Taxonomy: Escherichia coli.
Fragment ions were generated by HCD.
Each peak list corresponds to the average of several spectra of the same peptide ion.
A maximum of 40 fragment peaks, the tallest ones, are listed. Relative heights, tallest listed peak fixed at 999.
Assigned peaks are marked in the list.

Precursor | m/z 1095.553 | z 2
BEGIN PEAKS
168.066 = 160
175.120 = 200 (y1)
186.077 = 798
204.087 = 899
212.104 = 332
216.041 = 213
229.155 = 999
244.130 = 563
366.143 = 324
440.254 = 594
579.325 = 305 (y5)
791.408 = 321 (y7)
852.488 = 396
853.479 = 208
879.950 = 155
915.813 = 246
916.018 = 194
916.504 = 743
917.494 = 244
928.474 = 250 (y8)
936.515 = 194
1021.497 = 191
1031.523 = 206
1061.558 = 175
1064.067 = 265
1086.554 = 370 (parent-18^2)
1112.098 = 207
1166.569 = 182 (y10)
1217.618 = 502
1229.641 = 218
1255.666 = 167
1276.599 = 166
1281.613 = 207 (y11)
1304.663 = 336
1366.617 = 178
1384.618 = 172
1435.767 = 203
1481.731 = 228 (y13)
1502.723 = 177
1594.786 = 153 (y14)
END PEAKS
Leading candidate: FSLFTLTVDTHHPDGFISR
Assignment confidence: probable, 90%
Lower-ranked matches: -
Mods: none
Explained intensity: 18%
Organism: Escherichia coli
Residues whose order the peaks leave open: F1-T5, T7-V8, T10-H11, P13-D14, G15-S18